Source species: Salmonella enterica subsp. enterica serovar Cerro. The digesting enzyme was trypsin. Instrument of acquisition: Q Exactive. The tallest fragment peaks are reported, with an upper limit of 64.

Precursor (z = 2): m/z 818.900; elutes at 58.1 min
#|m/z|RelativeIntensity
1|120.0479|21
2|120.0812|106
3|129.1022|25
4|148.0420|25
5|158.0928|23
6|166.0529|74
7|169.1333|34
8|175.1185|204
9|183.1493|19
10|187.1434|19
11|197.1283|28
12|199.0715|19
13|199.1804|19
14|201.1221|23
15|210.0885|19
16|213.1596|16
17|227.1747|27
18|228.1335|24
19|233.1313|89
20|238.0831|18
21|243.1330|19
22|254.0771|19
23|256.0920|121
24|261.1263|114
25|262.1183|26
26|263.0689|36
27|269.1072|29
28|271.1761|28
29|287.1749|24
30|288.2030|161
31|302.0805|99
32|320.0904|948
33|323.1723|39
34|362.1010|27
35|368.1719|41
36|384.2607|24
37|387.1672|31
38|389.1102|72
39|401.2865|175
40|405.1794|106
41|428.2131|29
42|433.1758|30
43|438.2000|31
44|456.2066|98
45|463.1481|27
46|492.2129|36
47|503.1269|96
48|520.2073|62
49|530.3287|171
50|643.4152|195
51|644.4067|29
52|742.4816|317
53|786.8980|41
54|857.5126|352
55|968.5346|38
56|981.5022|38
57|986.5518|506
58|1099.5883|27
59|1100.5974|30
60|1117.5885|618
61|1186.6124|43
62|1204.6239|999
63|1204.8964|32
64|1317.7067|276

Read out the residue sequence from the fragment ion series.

In neutral form, the 2+ precursor at m/z 818.900 has a mass of 1635.785 Da.

The y ladder begins at 19.018 (water plus a proton) and is read from the C-terminus:
y1 175.1185: +156.1007 = R
y2 288.2030: +113.0845 = L/I
y3 401.2865: +113.0835 = L/I
y4 530.3287: +129.0422 = E
y5 643.4152: +113.0865 = L/I
y6 742.4816: +99.0664 = V
y7 857.5126: +115.0310 = D
y8 986.5518: +129.0392 = E
y9 1117.5885: +131.0367 = M
y10 1204.6239: +87.0354 = S
y11 1317.7067: +113.0828 = L/I
Beyond the last y ion, up to the whole peptide (MH+): 319.09 = a gap that this step does not resolve

Here is the b series, read from the N-terminus and starting from a proton (1.007):
b 320.0904: +319.0831 = a gap that this step does not resolve
b 433.1758: +113.0854 = L/I
b 520.2073: +87.0315 = S

Together the steps give <gap 319.0831>LSMEDVLELLR, with each open stretch written as its mass. Mass does not tell L from I, so L stands for either.

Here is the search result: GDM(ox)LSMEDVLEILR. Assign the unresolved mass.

319.0831: GDM(ox), 319.084 by calculation
The whole peptide comes to 1635.785 Da, against 1635.785 measured.

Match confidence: 99%
Fragment ions: 175.1185 [y1], 288.2030 [y2], 401.2865 [y3], 530.3287 [y4], 643.4152 [y5], 742.4816 [y6], 857.5126 [y7], 986.5518 [y8], 1117.5885 [y9], 1204.6239 [y10], 1317.7067 [y11], 320.0904 [b3], 433.1758 [b4], 520.2073 [b5], 158.0928 [y1-NH3], 271.1761 [y2-NH3], 384.2607 [y3-NH3], 968.5346 [y8-H2O], 1099.5883 [y9-H2O], 1186.6124 [y10-H2O], 256.0920 [b3-CH4SO], 302.0805 [b3-H2O], 456.2066 [b5-CH4SO], 405.1794 [a4], 492.2129 [a5], 786.8980 [precursor-CH4SO^2], 199.1804 [int. IL-CO], 201.1221 [int. LS], 213.1596 [int. VL], 227.1747 [int. IL], 233.1313 [int. M(ox)L-CO], 243.1330 [int. LE], 261.1263 [int. M(ox)L], 263.0689 [int. DM(ox)], 463.1481 [int. SMED], 1100.5974 [y9-H2O+i]